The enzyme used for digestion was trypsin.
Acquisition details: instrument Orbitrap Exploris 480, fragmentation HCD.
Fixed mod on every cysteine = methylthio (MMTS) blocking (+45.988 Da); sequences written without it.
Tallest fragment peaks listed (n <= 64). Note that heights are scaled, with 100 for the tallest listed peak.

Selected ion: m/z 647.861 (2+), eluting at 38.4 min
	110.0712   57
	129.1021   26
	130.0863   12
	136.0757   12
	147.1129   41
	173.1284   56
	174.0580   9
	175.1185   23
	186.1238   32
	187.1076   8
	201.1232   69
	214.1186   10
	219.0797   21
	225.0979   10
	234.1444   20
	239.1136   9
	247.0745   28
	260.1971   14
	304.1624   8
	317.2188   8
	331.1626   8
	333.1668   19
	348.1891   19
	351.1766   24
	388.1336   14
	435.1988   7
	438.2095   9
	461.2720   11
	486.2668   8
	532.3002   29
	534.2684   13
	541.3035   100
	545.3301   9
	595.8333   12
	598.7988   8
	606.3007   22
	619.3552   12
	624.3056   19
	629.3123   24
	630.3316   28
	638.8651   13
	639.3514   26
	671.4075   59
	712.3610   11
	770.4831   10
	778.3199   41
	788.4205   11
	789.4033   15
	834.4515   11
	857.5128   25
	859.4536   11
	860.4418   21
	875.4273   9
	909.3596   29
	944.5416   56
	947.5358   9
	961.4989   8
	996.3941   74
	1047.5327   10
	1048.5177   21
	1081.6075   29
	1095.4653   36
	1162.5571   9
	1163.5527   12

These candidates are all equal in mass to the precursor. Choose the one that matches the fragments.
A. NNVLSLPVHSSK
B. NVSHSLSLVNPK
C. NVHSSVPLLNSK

C

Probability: 99%
Labelled peaks:
y1 147.1129
y2 234.1444
y3 348.1891
y4 461.2720
y6 671.4075
y7 770.4831
y8 857.5128
y9 944.5416
y10 1081.6075
y10^2+ 541.3035
b2 214.1186
b3 351.1766
b4 438.2095
b6 624.3056
b8 834.4515
b9 947.5358
y1-H2O 129.1021
y1-NH3 130.0863
y3-NH3 331.1626
y10-H2O^2+ 532.3002
b3-H2O 333.1668
b6-H2O 606.3007
a2 186.1238
parent-H2O^2+ 638.8651
parent-NH3^2+ 639.3514
internal SV 187.1076
internal HS 225.0979
immonium H 110.0712